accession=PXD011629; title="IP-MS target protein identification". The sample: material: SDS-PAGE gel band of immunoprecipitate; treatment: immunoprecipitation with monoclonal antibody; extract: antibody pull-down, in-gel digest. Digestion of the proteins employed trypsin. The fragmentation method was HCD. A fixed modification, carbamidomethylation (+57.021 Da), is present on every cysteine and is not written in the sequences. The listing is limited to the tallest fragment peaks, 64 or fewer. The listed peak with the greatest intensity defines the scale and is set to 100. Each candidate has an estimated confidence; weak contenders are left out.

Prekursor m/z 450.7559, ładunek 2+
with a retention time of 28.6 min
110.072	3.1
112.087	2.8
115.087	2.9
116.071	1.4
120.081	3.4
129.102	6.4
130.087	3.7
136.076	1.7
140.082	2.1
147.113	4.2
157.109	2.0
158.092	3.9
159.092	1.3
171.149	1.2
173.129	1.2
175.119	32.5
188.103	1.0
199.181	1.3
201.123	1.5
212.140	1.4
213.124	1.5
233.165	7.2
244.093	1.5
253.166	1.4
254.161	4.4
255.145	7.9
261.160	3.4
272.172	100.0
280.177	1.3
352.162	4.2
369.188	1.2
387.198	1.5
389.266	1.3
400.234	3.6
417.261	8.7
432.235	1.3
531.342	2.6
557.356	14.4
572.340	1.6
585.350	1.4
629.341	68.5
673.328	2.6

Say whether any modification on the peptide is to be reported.
No modifications to list.

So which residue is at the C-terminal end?
Arginine [R].

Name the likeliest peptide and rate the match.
{"FIRPDPR": "95%"}

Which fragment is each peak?
imm. R-NH3 = 112.09; imm. F = 120.08; y1-H2O = 157.11; y1-NH3 = 158.09; y1 = 175.12; a2 = 233.17; y2-H2O = 254.16; y2-NH3 = 255.15; b2 = 261.16; y2 = 272.17; y3-H2O = 369.19; y3 = 387.20; a3 = 389.27; b3-NH3 = 400.23; b3 = 417.26; b5 = 629.34

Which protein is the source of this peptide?
FAS-associated factor 2 (FAF2, Q96CS3, Homo sapiens), residues 120 to 126; number of other genes with the same peptide: 1.